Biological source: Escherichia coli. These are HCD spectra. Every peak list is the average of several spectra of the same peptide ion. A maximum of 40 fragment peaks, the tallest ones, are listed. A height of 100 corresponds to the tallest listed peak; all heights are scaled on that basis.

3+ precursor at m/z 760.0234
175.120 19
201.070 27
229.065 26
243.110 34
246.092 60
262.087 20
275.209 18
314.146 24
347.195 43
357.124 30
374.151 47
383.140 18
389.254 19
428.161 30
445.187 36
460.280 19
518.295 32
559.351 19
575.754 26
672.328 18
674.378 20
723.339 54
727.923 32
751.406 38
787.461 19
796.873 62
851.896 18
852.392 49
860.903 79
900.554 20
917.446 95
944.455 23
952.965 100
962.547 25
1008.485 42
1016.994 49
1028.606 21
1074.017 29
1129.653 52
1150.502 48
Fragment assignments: {"b2-NH3": 229.07, "int(NQ)": 243.11, "b2": 246.09, "y2": 275.21, "int(NQA)": 314.15, "b3-NH3": 357.12, "b3": 374.15, "y3": 389.25, "b4-NH3": 428.16, "b4": 445.19, "y4": 518.30, "y11^2+": 723.34, "y12^2+": 796.87, "y13-H2O^2+": 851.90, "y13-NH3^2+": 852.39, "y13^2+": 860.90, "y14^2+": 917.45, "y15-NH3^2+": 944.46, "y15^2+": 952.97, "y16-NH3^2+": 1008.49, "y16^2+": 1016.99, "y17^2+": 1074.02}
ID: MNQAIQFPDREEWDENKK - 0.99
Modifications: none
Formula: C98H148N28O33S
Calculated monoisotopic mass: 2277.0484 Da
Matched intensity: 66%
Backbone bonds with an ion: 10 of 17
Organism: Escherichia coli
Order not fixed by the main ion series: P8-D14